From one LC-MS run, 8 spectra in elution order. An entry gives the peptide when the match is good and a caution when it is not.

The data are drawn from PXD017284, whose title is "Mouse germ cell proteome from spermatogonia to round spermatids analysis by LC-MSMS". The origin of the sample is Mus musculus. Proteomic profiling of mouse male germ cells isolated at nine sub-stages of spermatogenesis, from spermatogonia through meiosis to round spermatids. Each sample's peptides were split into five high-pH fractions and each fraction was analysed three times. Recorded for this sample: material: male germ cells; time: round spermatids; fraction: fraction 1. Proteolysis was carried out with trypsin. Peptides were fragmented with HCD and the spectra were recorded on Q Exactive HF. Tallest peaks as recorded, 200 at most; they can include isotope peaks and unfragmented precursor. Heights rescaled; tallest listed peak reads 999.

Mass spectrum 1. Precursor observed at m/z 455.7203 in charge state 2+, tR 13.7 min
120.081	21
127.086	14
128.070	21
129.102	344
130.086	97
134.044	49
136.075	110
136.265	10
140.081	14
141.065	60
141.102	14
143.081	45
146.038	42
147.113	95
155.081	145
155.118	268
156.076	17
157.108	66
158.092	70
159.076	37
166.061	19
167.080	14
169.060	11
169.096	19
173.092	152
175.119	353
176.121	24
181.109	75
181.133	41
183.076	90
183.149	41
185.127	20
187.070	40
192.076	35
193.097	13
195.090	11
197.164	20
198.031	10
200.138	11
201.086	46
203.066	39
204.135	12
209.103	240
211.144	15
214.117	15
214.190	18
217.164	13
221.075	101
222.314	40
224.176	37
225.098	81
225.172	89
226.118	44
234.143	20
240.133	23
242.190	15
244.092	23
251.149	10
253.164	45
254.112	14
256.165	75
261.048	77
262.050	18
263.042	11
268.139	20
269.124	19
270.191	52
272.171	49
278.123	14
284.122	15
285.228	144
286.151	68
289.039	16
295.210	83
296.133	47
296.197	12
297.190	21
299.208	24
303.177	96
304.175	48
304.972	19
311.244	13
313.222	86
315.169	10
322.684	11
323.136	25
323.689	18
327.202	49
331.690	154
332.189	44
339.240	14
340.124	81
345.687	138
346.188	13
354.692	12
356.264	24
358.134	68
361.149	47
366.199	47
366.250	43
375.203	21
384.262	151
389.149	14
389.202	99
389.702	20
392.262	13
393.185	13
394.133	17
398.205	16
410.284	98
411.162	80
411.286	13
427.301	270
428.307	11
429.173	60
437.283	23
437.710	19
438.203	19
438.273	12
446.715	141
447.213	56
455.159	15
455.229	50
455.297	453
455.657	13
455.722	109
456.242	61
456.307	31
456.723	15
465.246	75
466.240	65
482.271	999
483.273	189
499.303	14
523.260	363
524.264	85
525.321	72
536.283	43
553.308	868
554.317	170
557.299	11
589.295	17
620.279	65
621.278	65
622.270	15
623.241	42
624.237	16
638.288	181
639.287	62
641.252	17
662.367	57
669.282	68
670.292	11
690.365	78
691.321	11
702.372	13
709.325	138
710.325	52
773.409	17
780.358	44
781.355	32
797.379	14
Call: RLPDAHSD
Confidence: good
Alternative assignments: none
PTMs: none
Formula: C37H59N13O14
Taxon: Mus musculus
Fragment annotation:
m/z 482.271: b4
m/z 553.308: b5
m/z 483.273: b4 13C
m/z 446.715: precursor-H2O 2+
m/z 345.687: b6 2+
m/z 455.722: precursor 2+
m/z 221.075: y2
m/z 389.202: b7 2+
m/z 340.124: y3-H2O
m/z 411.162: y4-H2O
m/z 690.365: b6
m/z 465.246: b4-NH3
m/z 358.134: y3
m/z 429.173: y4
m/z 662.367: a6
m/z 447.213: precursor-H2O 2+ 13C
m/z 270.191: b2
m/z 134.044: y1
m/z 296.133: int AHS
m/z 253.164: b2-NH3
m/z 536.283: b5-NH3
m/z 623.241: y6-H2O
m/z 203.066: y2-H2O
m/z 389.702: b7 2+ 13C
m/z 641.252: y6
m/z 284.122: int PDA
m/z 278.123: int AHS-H2O
m/z 346.188: b6 2+ 13C

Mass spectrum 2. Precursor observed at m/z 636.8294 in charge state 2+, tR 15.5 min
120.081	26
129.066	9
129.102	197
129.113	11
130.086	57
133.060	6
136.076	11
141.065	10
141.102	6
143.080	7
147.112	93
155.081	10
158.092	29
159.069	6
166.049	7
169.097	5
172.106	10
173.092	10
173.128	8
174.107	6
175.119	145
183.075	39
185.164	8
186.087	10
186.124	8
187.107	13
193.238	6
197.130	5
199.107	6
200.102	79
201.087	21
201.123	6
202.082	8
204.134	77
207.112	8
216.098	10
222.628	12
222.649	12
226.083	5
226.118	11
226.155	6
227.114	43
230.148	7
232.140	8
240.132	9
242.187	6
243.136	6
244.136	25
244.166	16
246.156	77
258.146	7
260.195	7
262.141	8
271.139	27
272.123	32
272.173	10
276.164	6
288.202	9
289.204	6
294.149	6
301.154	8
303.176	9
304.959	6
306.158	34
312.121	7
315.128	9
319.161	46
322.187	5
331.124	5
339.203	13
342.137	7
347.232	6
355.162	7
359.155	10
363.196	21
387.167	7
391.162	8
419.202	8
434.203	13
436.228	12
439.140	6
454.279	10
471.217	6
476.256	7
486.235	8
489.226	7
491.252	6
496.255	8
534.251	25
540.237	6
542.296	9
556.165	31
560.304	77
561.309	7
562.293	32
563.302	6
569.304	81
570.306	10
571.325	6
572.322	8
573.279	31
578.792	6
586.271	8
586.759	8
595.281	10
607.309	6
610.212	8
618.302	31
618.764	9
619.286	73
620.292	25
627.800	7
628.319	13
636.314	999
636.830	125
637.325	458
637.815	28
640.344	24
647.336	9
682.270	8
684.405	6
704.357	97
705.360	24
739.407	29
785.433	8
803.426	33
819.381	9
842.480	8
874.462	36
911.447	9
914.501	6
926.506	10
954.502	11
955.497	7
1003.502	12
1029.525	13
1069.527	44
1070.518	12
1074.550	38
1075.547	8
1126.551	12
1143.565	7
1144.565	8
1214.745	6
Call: SRPLN(+0.98)AVSQDGK
Confidence: firm
Alternative assignments: none
PTMs: deamidation on N5
Formula: C52H89N17O20
Fragment annotation:
m/z 129.102: y1-H2O
m/z 636.830: precursor 2+
m/z 704.357: y7
m/z 147.112: y1
m/z 569.304: b5
m/z 204.134: y2
m/z 130.086: y1-NH3
m/z 319.161: y3
m/z 1069.527: b10
m/z 227.114: b2-NH3
m/z 739.407: b7
m/z 244.136: b2
m/z 534.251: y5
m/z 640.344: b6
m/z 705.360: y7 13C
m/z 1029.525: y10
m/z 187.107: y2-NH3
m/z 628.319: precursor-NH3 2+
m/z 1126.551: b11
m/z 129.113: imm R
m/z 954.502: b9
m/z 454.279: b4
m/z 570.306: b5 13C
m/z 926.506: a9
m/z 240.132: int AVS-H2O
m/z 819.381: y8
m/z 301.154: y3-H2O
m/z 186.124: y2-H2O
m/z 258.146: int AVS
m/z 331.124: int SQD

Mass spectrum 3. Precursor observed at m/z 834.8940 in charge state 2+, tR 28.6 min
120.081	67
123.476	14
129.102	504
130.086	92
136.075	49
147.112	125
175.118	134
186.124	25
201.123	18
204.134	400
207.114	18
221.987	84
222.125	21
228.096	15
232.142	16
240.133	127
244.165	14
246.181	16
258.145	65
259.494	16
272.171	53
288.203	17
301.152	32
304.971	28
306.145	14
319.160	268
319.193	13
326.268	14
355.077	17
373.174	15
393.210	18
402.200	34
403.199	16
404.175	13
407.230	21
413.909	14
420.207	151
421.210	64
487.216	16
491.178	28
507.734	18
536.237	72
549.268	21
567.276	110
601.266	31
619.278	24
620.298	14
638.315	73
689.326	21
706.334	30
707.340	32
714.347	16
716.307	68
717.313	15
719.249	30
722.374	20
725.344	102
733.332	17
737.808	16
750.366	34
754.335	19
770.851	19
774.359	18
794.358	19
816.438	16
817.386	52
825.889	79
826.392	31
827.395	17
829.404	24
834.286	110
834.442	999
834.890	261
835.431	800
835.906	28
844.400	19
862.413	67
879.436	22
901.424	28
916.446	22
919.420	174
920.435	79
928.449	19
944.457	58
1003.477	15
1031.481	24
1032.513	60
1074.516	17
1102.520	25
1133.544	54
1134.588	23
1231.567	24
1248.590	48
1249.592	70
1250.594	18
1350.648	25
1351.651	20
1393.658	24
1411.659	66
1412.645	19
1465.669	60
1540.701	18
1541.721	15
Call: KEYDTIGHSAFTN(+0.98)GK
Confidence: firm
Alternative assignments: none
PTMs: deamidation on N13
Formula: C73H109N19O26
Taxon: Mus musculus
Fragment annotation:
m/z 129.102: y1-H2O
m/z 204.134: y2
m/z 319.160: y3
m/z 919.420: y9
m/z 420.207: y4
m/z 240.133: b2-H2O
m/z 147.112: y1
m/z 567.276: y5
m/z 725.344: y7
m/z 130.086: y1-NH3
m/z 825.889: precursor-H2O 2+
m/z 638.315: y6
m/z 536.237: b4
m/z 1249.592: b11
m/z 120.081: imm F
m/z 862.413: y8
m/z 1411.659: y13
m/z 258.145: b2
m/z 421.210: y4 13C
m/z 1465.669: b13
m/z 1032.513: y10
m/z 944.457: b8
m/z 1133.544: y11
m/z 136.075: imm Y
m/z 1248.590: y12
m/z 750.366: b6
m/z 402.200: y4-H2O
m/z 301.152: y3-H2O
m/z 707.340: y7-H2O
m/z 826.392: precursor-H2O 2+ 13C
m/z 706.334: y13 2+
m/z 901.424: y9-H2O
m/z 186.124: y2-H2O
m/z 1350.648: b12
m/z 1102.520: b10
m/z 1031.481: b9
m/z 1231.567: b11-H2O
m/z 619.278: b5-H2O
m/z 1393.658: y13-H2O
m/z 549.268: y5-H2O
m/z 1351.651: b12 13C
m/z 722.374: a6
m/z 844.400: y8-H2O
m/z 770.851: y14 2+
m/z 507.734: b9-NH3 2+
m/z 393.210: a3
m/z 1540.701: y14
m/z 1250.594: b11 13C
m/z 733.332: b13 2+
m/z 403.199: y4-H2O 13C
m/z 306.145: int SAF
m/z 620.298: y6-H2O
m/z 404.175: b3-NH3

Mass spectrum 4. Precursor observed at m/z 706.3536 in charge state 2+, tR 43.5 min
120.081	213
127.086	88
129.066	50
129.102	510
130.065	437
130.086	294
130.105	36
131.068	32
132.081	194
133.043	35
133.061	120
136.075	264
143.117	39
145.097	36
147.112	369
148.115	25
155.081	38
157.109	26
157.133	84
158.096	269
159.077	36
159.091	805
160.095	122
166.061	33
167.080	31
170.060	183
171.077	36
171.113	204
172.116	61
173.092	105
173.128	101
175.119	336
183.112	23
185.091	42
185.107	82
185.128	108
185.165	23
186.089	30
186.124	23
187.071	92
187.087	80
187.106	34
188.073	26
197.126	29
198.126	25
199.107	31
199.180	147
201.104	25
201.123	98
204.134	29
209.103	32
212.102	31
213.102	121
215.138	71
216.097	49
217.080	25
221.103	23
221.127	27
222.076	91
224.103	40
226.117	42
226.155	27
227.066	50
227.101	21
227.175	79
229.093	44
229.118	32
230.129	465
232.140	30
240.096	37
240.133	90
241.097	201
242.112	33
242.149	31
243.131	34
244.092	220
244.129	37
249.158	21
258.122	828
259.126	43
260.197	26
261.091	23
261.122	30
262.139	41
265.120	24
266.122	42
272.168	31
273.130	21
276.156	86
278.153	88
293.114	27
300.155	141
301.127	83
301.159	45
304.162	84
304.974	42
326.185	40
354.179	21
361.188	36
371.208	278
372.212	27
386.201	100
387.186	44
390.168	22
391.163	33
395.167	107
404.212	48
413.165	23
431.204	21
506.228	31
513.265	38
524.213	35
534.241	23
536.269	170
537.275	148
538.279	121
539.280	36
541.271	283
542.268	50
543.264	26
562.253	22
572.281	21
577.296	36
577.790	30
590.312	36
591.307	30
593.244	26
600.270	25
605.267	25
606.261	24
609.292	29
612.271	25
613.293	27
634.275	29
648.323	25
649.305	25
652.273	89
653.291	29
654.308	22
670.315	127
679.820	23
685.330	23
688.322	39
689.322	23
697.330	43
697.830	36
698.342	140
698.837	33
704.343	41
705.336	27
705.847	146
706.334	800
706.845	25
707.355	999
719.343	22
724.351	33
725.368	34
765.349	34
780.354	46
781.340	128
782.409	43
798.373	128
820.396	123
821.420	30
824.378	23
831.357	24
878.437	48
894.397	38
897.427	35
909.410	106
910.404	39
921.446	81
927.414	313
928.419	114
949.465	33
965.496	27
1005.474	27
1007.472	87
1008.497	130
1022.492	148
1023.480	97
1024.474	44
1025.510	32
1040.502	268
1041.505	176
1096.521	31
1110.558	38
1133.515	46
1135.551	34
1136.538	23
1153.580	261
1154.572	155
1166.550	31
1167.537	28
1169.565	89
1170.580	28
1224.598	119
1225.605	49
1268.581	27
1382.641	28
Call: WALLEQEHQEK via the M+1 peak
Confidence: firm
Alternative assignments: none
PTMs: none
Formula: C63H95N17O20
Taxon: Mus musculus
Fragment annotation:
m/z 258.122: b2
m/z 159.091: imm W
m/z 129.102: y1-H2O
m/z 230.129: a2
m/z 147.112: y1
m/z 927.414: y7
m/z 130.086: y1-NH3
m/z 541.271: y4
m/z 371.208: b3
m/z 1040.502: y8
m/z 1153.580: y9
m/z 1041.505: y8 13C
m/z 1022.492: y8-H2O
m/z 199.180: int LL-CO
m/z 781.340: y6-NH3
m/z 798.373: y6
m/z 670.315: y5
m/z 160.095: imm W 13C
m/z 928.419: y7 13C
m/z 185.128: int AL
m/z 395.167: int QEH
m/z 909.410: y7-H2O
m/z 386.201: y3-H2O
m/z 1023.480: y8-NH3
m/z 276.156: y2
m/z 157.133: int AL-CO
m/z 227.175: int LL
m/z 215.138: int LE-CO
m/z 404.212: y3
m/z 780.354: y6-H2O
m/z 387.186: y3-NH3
m/z 259.126: b2 13C
m/z 697.330: precursor-NH3 2+
m/z 266.122: int HQ
m/z 577.296: y9 2+
m/z 697.830: precursor-NH3 2+ 13C
m/z 130.105: y1-H2O 13C
m/z 243.131: int LE
m/z 1135.551: b9
m/z 653.291: y5-NH3
m/z 372.212: b3 13C
m/z 148.115: y1 13C

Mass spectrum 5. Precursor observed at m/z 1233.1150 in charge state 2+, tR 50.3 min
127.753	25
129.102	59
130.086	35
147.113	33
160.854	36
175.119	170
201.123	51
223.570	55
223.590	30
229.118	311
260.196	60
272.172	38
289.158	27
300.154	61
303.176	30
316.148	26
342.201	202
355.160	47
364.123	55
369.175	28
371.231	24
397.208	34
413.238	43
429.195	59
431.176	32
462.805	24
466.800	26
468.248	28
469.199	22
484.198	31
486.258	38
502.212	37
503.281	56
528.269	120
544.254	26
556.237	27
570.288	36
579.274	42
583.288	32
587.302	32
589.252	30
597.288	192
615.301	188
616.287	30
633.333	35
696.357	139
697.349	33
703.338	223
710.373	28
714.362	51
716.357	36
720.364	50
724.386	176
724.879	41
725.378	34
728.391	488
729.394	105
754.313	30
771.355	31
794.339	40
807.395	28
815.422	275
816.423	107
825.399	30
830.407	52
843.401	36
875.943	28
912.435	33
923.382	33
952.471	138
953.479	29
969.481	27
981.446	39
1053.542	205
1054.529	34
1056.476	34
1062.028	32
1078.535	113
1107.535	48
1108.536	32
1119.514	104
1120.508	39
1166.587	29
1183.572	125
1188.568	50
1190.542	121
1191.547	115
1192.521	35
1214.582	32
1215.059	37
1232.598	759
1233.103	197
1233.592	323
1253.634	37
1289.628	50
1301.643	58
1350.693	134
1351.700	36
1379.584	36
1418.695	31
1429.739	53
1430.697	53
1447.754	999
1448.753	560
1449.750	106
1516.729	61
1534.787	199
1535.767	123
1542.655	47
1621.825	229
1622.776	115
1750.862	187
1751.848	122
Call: VELADSVESSPPSITHSPQNELK via the M+1 peak
Confidence: firm
Alternative assignments: none
PTMs: none
Formula: C105H170N28O40
Taxon: Mus musculus
Fragment annotation:
m/z 1447.754: y13
m/z 1448.753: y13 13C
m/z 728.391: y6
m/z 229.118: b2
m/z 815.422: y7
m/z 1621.825: y15
m/z 1053.542: y9
m/z 342.201: b3
m/z 1534.787: y14
m/z 597.288: b6-H2O
m/z 615.301: b6
m/z 1750.862: y16
m/z 724.386: y13 2+
m/z 696.357: b7-H2O
m/z 952.471: y8
m/z 1350.693: y12
m/z 528.269: b5
m/z 816.423: y7 13C
m/z 1449.750: y13 13C2
m/z 729.394: y6 13C
m/z 300.154: int LAD
m/z 260.196: y2
m/z 429.195: int ELAD
m/z 129.102: y1-H2O
m/z 503.281: y4
m/z 1430.697: y13-NH3
m/z 1429.739: y13-H2O
m/z 201.123: a2
m/z 714.362: b7
m/z 413.238: b4
m/z 486.258: y4-NH3
m/z 1253.634: y11
m/z 843.401: b8
m/z 1351.700: y12 13C
m/z 130.086: y1-NH3
m/z 633.333: int PPSITH
m/z 147.113: y1
m/z 912.435: b9-H2O
m/z 431.176: int DSVE
m/z 587.302: a6
m/z 1062.028: y20 2+
m/z 825.399: b16 2+
m/z 953.479: y8 13C
m/z 875.943: y16 2+
m/z 710.373: y6-H2O
m/z 369.175: int SSPP
m/z 316.148: int SVE
m/z 371.231: y3-H2O

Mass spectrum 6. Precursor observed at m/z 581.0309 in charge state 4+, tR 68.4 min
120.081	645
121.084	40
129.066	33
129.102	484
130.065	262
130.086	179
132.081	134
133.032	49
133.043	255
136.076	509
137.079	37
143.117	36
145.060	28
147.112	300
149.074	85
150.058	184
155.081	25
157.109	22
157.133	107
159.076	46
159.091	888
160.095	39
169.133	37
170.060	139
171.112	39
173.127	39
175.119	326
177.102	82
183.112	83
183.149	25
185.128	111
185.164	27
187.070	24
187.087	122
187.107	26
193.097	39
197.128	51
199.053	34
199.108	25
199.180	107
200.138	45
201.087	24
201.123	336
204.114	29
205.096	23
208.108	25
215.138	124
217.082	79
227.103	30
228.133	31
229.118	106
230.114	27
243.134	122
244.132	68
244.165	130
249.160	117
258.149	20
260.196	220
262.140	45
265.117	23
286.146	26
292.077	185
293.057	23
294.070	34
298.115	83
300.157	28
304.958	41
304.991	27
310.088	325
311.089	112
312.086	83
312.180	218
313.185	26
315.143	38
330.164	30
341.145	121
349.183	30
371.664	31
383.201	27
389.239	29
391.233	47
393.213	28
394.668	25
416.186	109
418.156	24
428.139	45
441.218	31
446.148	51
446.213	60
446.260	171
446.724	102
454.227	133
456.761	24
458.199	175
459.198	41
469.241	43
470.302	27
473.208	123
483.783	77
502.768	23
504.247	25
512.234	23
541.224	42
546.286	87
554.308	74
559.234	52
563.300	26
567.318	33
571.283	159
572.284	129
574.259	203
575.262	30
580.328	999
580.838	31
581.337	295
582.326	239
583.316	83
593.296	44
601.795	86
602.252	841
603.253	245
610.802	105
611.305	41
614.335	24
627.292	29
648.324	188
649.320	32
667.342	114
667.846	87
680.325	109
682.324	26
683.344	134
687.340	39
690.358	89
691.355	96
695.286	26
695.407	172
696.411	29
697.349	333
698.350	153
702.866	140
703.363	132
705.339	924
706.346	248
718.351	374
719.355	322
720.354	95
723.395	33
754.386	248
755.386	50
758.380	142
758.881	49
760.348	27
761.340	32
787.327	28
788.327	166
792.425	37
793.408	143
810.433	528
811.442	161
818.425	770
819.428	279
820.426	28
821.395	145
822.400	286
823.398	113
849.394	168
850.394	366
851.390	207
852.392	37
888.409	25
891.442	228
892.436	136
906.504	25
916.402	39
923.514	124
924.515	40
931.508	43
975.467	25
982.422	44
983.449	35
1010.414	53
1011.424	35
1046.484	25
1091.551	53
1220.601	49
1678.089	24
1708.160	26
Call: RGSDGEWQALESLHAELEHR via the M+1 peak
Confidence: firm
Alternative assignments: none
PTMs: none
Formula: C98H150N32O34
Taxon: Mus musculus
Fragment annotation:
m/z 159.091: imm W
m/z 602.252: b6
m/z 175.119: y1
m/z 754.386: y6
m/z 603.253: b6 13C
m/z 891.442: y7
m/z 312.180: y2
m/z 574.259: a6
m/z 788.327: b7
m/z 758.380: y13-NH3 2+
m/z 702.866: y12 2+
m/z 683.344: y5
m/z 703.363: y12 2+ 13C
m/z 473.208: b5
m/z 667.342: y11 2+
m/z 416.186: b4
m/z 610.802: y10 2+
m/z 546.286: y9 2+
m/z 667.846: y11 2+ 13C
m/z 601.795: y10-H2O 2+
m/z 554.308: y4
m/z 1091.551: y9
m/z 755.386: y6 13C
m/z 1220.601: y10
m/z 758.881: y13-NH3 2+ 13C
m/z 611.305: y10 2+ 13C
m/z 160.095: imm W 13C
m/z 916.402: b8
m/z 441.218: y3
m/z 575.262: a6 13C
m/z 330.164: int LES
m/z 627.292: b17 3+
m/z 313.185: int QAL
m/z 394.668: b7 2+
m/z 502.768: y8 2+
m/z 157.109: y1-H2O

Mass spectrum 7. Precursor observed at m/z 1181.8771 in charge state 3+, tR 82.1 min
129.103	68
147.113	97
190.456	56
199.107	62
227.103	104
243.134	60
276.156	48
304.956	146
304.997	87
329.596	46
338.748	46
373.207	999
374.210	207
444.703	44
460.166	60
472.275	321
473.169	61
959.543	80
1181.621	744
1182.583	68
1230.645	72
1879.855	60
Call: NQDDSLTETDTLEITDQDMFGDVSTSLVVPEK via the M+1 peak
Confidence: tentative
Alternative assignments: none
Fragment annotation:
m/z 373.207: y3
m/z 472.275: y4
m/z 374.210: y3 13C
m/z 227.103: int PE
m/z 147.113: y1
m/z 959.543: y9
m/z 1230.645: y12
m/z 129.103: y1-H2O
m/z 199.107: int PE-CO
m/z 473.169: b4
m/z 243.134: int LE
m/z 460.166: int TDQD
m/z 276.156: y2

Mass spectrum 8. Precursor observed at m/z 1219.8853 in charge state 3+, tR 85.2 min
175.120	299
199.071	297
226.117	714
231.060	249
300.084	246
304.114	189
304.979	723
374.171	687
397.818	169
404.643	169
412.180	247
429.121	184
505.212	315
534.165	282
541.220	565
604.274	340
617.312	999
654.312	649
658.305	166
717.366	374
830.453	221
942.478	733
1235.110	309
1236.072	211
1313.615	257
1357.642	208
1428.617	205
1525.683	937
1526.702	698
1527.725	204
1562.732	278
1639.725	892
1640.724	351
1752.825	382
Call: DDSESPQGEEIPFEMVLLNPDAEGNPLDHFSAR via the M+2 peak
Confidence: good
Alternative assignments: none
PTMs: none
Formula: C157H235N41O58S
Taxon: Mus musculus
Fragment annotation:
m/z 617.312: y5
m/z 1525.683: y14
m/z 1639.725: y15
m/z 942.478: y8
m/z 226.117: int PQ
m/z 374.171: int PFE
m/z 541.220: int PQGEE
m/z 1752.825: y16
m/z 717.366: int PFEMVL
m/z 1640.724: y15 13C
m/z 604.274: int PFEMV
m/z 505.212: int PFEM
m/z 1235.110: y22 2+
m/z 175.120: y1
m/z 534.165: b5
m/z 1313.615: y12
m/z 231.060: b2
m/z 412.180: int PQGE
m/z 300.084: b3-H2O
m/z 1428.617: y13
m/z 304.114: int SES
m/z 429.121: b4-H2O